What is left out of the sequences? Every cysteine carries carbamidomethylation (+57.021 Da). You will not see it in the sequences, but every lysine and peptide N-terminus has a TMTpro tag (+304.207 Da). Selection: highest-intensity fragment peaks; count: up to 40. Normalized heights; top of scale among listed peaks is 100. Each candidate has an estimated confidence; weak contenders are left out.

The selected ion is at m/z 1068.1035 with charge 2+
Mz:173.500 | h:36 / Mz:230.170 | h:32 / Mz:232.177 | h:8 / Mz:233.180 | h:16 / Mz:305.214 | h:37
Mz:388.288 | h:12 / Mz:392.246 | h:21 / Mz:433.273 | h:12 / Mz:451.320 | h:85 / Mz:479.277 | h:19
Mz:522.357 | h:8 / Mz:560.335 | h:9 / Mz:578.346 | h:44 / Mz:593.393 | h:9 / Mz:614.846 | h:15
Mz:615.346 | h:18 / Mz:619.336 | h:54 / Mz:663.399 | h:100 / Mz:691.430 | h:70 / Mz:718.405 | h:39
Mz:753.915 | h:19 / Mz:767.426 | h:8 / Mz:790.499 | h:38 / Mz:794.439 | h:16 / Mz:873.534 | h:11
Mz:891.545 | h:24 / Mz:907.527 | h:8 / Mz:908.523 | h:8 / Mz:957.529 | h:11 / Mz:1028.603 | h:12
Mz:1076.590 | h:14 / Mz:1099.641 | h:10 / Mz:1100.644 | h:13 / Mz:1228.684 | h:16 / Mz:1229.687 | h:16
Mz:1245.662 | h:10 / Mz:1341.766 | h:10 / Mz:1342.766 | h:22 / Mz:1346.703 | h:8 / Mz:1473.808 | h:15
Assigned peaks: 663.399 [y3], 451.320 [y1], 691.430 [b4], 578.346 [b3], 790.499 [b5], 305.214 [intact tag], 891.545 [b6], 392.246 [b1], 479.277 [b2], 615.346 [b9++ isotope], 1229.687 [b9 isotope], 1228.684 [b9], 794.439 [y4], 614.846 [b9++], 1100.644 [b8 isotope], 1028.603 [b7], 873.534 [b6-H2O], 1341.766 [b10], 1099.641 [b8], 560.335 [b3-H2O], 908.523 [y5 isotope], 907.527 [y5]
Best match: SSVLVTHAELMPDK 99%
Mods: only the fixed ones
Theoretical neutral mass: 2134.1953 Da
Precursor mass error: -1.3 ppm
Cleavages seen: 12 of 13
Precursor neutral mass: 2134.192 Da

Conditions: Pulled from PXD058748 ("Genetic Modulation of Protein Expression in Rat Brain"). The sample comes from Rattus norvegicus. Experimental condition: material: whole brain. Proteins were digested with trypsin. Note that the data were acquired on Orbitrap Fusion with HCD fragmentation.